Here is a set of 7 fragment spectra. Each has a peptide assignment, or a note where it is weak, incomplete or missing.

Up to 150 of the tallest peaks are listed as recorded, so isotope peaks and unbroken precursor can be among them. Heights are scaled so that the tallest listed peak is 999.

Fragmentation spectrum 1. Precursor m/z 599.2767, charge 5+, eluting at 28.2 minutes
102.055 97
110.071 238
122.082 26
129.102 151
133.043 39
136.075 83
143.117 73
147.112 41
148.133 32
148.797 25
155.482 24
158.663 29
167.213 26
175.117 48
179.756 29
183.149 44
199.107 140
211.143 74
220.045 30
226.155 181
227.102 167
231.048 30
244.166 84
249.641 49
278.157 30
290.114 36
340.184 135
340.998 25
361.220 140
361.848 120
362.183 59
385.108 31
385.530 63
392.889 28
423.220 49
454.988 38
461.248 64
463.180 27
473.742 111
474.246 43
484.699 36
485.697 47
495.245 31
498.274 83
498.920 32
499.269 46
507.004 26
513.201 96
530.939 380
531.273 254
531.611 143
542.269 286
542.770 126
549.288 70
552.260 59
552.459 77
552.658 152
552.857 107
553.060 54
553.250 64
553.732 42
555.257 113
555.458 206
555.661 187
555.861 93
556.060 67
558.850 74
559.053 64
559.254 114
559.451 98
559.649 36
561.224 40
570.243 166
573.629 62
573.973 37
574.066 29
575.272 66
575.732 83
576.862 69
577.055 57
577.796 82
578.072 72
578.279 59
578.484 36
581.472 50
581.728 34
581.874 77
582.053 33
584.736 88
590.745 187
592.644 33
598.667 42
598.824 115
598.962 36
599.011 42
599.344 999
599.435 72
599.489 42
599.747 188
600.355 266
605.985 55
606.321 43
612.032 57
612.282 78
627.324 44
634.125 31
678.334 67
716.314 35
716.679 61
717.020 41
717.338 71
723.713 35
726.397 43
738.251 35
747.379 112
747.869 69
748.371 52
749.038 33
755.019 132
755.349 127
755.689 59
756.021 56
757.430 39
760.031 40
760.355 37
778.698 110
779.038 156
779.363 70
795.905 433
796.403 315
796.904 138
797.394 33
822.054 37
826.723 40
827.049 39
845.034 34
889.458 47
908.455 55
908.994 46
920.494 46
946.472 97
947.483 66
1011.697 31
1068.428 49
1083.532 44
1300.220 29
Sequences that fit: {"N[Deamidated]DVTDIADDGC[Carbamidomethyl]PKPPEIAHGYVEHSVR": "very likely, 85%", "NDVTDIADDGC[Carbamidomethyl]PKPPEIAHGYVEHSVR isolated at M+1": "long shot, 5%"}
A deamidated peptide is hard to tell from a heavier isotope of the unmodified one.
Ion assignments for the leading candidate:
175.12,y1
361.22,y3
498.27,y4
249.64,y4++
627.32,y5
726.40,y6
889.46,y7
946.47,y8
473.74,y8++
1083.53,y9
542.27,y9++
361.85,y9+++
577.80,y10++
385.53,y10+++
423.22,y11+++
747.38,y13++
795.91,y14++
530.94,y14+++
573.63,y15+++
605.99,y16+++
678.33,y18+++
716.68,y19+++
755.02,y20+++
778.70,y21+++
340.18,internal PEI
102.06,Imm-E
110.07,Imm-H
133.04,Imm-C(cam)
136.08,Imm-Y
362.18,y9+++ isotope
474.25,y8++ isotope
531.27,y14+++ isotope
531.61,y14+++ 2nd isotope
542.77,y9++ isotope
606.32,y16+++ isotope
755.35,y20+++ isotope
755.69,y20+++ 2nd isotope
756.02,y20+++ 3rd isotope
779.04,y21+++ isotope
796.40,y14++ isotope
796.90,y14++ 2nd isotope
947.48,y8 isotope

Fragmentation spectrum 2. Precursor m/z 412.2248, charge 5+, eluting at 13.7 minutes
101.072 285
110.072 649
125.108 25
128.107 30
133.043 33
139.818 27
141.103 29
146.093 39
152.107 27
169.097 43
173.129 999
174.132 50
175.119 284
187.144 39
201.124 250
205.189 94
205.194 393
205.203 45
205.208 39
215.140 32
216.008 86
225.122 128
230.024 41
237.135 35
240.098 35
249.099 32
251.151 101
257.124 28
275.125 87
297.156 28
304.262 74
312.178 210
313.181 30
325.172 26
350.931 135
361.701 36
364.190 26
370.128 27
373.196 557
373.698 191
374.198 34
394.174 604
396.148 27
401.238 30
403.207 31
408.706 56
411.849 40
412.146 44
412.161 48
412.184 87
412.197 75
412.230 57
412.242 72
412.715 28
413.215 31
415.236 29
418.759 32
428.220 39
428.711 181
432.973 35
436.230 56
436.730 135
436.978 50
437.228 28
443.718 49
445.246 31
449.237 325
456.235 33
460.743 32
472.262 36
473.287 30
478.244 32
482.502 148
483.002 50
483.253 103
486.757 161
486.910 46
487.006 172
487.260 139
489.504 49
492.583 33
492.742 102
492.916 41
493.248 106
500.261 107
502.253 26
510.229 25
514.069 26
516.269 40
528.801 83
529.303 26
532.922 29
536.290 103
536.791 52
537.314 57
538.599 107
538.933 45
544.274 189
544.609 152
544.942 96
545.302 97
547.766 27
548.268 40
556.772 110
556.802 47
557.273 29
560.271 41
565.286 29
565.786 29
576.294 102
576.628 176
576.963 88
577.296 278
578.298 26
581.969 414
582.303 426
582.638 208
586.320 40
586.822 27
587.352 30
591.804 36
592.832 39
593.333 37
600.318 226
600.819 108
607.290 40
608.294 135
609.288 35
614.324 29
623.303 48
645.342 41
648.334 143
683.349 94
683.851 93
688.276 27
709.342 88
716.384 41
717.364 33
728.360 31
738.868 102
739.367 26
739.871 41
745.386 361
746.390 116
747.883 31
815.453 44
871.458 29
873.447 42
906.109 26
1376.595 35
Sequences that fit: {"LSILHQHVQQQPAQHHR": "near certain, 99%"}
Ion assignments:
175.12,y1
312.18,y2
449.24,y3
225.12,y3++
577.30,y4
648.33,y5
745.39,y6
373.20,y6++
873.45,y7
565.29,y9++
683.35,y11++
544.27,y13+++
581.97,y14+++
201.12,b2
415.24,b7++
528.80,b9++
592.83,b10++
560.27,y4-NH3
728.36,y6-NH3
428.71,y7-NH3++
492.74,y8-NH3++
556.77,y9-NH3++
738.87,y12-NH3++
173.13,a2
141.10,internal PA-CO
169.10,internal PA
237.14,internal HV
251.15,internal LH
257.12,internal QQ
275.13,internal HH
297.16,internal QPA
502.25,internal HQHV
516.27,internal LHQH
101.07,Imm-Q
110.07,Imm-H
174.13,a2 isotope
313.18,y2 isotope
373.70,y6++ isotope
374.20,y6++ 2nd isotope
493.25,y8-NH3++ isotope
529.30,b9++ isotope
544.61,y13+++ isotope
544.94,y13+++ 2nd isotope
557.27,y9-NH3++ isotope
565.79,y9++ isotope
578.30,y4 isotope
582.30,y14+++ isotope
582.64,y14+++ 2nd isotope
593.33,b10++ isotope
683.85,y11++ isotope
739.37,y12-NH3++ isotope
739.87,y12-NH3++ 2nd isotope
746.39,y6 isotope

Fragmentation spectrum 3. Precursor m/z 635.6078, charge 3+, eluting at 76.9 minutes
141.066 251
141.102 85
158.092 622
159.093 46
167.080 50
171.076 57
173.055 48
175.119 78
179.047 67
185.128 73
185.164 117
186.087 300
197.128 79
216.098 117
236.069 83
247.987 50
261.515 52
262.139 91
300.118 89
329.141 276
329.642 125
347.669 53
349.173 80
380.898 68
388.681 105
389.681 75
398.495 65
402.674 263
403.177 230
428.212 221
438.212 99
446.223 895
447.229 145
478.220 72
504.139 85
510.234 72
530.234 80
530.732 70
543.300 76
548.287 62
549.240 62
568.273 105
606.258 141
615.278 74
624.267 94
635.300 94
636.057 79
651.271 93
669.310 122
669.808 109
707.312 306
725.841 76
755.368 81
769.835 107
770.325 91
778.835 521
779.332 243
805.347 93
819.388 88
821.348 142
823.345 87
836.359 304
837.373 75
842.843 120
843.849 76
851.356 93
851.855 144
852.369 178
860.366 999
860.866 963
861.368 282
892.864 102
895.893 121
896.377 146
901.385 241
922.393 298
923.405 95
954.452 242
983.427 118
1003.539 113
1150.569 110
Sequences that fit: {"NAYSRDEFTNTC[Carbamidomethyl]PSDK": "near certain, 99%"}
Ion assignments:
262.14,y2
349.17,y3
446.22,y4
606.26,y5
821.35,y7
922.39,y8
860.37,y14++
895.89,y15++
186.09,b2
707.31,b6
836.36,b7
983.43,b8
778.84,b13++
428.21,y4-H2O
851.36,y14-H2O++
851.86,y14-NH3++
769.84,b13-H2O++
770.33,b13-NH3++
158.09,a2
216.10,internal TN
300.12,internal PSD
447.23,y4 isotope
779.33,b13++ isotope
860.87,y14++ isotope
861.37,y14++ 2nd isotope

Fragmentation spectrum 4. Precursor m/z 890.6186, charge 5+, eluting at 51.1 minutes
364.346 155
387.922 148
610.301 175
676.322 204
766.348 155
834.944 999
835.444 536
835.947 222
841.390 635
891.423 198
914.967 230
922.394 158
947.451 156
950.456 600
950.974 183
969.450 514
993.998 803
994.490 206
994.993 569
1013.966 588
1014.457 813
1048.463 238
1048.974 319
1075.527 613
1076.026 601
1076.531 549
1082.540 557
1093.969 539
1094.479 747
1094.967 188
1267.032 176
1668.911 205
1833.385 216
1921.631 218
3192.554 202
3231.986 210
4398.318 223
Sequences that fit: {"LTGLGHRSDHYNC[Carbamidomethyl]VSSGGQC[Carbamidomethyl]LYSAC[Carbamidomethyl]PIFTKIQGTC[Carbamidomethyl]YRGK": "very likely, 90%"}
Ion assignments:
841.39,y7
969.45,y8
1082.54,y9
1668.91,y14
834.94,y14++
914.97,y15++
610.30,y15+++
994.00,y17++
1075.53,y18++
676.32,b12++
1013.97,b19++
1093.97,b20++
1833.39,b33++
1267.03,b23-NH3++
835.44,y14++ isotope
835.95,y14++ 2nd isotope
1076.03,y18++ isotope
1076.53,y18++ 2nd isotope
1094.48,b20++ isotope

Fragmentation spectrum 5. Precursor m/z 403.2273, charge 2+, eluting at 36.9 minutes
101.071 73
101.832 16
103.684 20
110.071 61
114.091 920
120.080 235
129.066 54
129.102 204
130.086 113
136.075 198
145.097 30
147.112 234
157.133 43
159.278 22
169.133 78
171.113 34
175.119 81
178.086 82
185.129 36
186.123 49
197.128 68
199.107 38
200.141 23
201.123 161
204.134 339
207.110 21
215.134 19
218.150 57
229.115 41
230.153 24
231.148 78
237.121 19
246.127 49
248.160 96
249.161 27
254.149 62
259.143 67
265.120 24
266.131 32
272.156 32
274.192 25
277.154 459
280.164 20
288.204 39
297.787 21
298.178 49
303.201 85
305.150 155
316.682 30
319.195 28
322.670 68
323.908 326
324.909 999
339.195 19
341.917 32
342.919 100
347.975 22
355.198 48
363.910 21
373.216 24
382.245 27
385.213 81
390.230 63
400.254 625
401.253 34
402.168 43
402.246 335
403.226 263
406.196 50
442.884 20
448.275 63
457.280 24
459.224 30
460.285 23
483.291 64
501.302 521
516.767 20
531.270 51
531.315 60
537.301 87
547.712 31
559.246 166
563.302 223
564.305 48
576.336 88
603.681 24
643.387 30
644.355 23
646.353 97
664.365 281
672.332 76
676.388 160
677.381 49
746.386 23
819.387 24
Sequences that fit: {"[Acetyl]-VYTPVGK": "near certain, 99%"}
Ion assignments:
147.11,y1
204.13,y2
303.20,y3
400.25,y4
501.30,y5
664.37,y6
305.15,b2
406.20,b3
129.10,y1-H2O
130.09,y1-NH3
186.12,y2-H2O
382.25,y4-H2O
483.29,y5-H2O
646.35,y6-H2O
114.09,a1
277.15,a2
403.23,precursor++
169.13,internal PV-CO
171.11,internal TP-CO
197.13,internal PV
199.11,internal TP
254.15,internal PVG
355.20,internal TPVG
136.08,Imm-Y
401.25,y4 isotope

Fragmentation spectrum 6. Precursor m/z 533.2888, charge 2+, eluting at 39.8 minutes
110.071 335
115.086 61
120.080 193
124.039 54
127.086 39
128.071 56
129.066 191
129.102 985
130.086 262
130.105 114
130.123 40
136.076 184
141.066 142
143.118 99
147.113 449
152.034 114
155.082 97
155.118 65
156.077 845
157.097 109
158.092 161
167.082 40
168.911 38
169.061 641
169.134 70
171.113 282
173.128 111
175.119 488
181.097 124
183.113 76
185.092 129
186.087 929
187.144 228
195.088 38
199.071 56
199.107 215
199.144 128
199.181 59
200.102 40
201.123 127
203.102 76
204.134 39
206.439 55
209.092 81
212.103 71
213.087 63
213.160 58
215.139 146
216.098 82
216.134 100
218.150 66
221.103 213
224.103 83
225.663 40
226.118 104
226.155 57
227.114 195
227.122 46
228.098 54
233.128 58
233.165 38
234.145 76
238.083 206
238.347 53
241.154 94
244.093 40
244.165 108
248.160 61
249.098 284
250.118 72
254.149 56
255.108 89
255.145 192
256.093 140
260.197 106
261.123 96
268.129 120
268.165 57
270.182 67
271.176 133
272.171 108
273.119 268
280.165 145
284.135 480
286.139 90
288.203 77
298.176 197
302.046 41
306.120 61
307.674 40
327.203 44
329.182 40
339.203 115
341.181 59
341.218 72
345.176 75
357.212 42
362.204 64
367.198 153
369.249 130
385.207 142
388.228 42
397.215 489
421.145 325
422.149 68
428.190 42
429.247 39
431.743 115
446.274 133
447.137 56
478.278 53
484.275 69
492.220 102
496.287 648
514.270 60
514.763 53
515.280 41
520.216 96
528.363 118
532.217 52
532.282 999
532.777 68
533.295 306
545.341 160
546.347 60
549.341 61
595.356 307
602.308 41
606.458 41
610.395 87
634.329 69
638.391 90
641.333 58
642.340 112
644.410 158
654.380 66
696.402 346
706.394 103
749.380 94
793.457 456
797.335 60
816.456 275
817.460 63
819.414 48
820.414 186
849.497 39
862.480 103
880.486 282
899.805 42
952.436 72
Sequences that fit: {"GQSPTVVLGAH": "near certain, 99%"}
Ion assignments:
156.08,y1
227.11,y2
284.14,y3
397.22,y4
496.29,y5
595.36,y6
696.40,y7
793.46,y8
880.49,y9
186.09,b2
273.12,b3
388.23,y8-H2O++
862.48,y9-H2O
431.74,y9-H2O++
169.06,b2-NH3
255.11,b3-H2O
256.09,b3-NH3
158.09,a2
268.13,internal SPT-H2O
270.18,internal VLG
280.17,internal PTV-H2O
286.14,internal SPT
298.18,internal PTV
341.22,internal VLGA
369.25,internal VVLG
385.21,internal SPTV
110.07,Imm-H

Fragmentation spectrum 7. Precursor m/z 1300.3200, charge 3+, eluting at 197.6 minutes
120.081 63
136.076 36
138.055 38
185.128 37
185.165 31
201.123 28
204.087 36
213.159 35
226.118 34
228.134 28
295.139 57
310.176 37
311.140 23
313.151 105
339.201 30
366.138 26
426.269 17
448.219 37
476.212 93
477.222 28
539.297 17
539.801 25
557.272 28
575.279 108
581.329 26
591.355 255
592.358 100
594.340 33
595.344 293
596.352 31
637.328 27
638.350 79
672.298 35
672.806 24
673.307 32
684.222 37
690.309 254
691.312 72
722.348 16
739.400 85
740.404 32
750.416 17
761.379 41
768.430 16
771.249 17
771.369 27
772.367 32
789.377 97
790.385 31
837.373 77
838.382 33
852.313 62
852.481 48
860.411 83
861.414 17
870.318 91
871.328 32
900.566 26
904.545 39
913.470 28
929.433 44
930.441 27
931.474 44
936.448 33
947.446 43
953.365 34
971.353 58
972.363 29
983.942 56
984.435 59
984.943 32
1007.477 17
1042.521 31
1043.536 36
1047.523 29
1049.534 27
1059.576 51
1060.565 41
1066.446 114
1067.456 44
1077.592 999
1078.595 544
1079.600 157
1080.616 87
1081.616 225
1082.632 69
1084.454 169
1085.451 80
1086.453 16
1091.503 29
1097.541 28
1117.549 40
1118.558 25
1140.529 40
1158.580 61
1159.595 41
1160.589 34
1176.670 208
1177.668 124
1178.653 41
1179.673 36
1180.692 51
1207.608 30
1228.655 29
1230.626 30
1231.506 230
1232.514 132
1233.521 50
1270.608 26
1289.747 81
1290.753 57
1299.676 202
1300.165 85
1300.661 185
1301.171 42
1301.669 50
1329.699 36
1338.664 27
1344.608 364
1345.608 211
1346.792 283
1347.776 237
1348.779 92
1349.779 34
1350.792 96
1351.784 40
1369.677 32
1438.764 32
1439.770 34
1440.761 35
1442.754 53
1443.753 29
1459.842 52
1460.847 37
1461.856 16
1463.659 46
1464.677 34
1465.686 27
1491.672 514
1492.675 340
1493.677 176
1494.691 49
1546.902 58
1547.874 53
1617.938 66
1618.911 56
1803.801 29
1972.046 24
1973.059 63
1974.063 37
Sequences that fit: {"C[Carbamidomethyl]VAHGC[Carbamidomethyl]SVTLFLFPSQYVDVASLGLVPQLTGGTLYK isolated at M+1": "likely, 80%", "C[Carbamidomethyl]VAHGC[Carbamidomethyl]SVTLFLFPSQ[Deamidated]YVDVASLGLVPQLTGGTLYK": "long shot, 10%"}
A deamidated peptide is hard to tell from a heavier isotope of the unmodified one.
Ion assignments for the leading candidate:
310.18,y2
581.33,y5
638.35,y6
739.40,y7
852.48,y8
1077.59,y10
539.30,y10++
1176.67,y11
1289.75,y12
1346.79,y13
1459.84,y14
1546.90,y15
1617.94,y16
1091.50,b19++
1059.58,y10-H2O
1060.57,y10-NH3
295.14,internal PSQ-H2O
313.15,internal PSQ
339.20,internal PQL
476.21,internal PSQY
575.28,internal PSQYV
690.31,internal PSQYVD
120.08,Imm-F
136.08,Imm-Y
539.80,y10++ isotope
691.31,internal PSQYVD isotope
740.40,y7 isotope
1078.60,y10 isotope
1079.60,y10 2nd isotope
1177.67,y11 isotope
1290.75,y12 isotope
1460.85,y14 isotope
1461.86,y14 2nd isotope

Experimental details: This sample is of Homo sapiens origin. MS/MS fragmentation: HCD.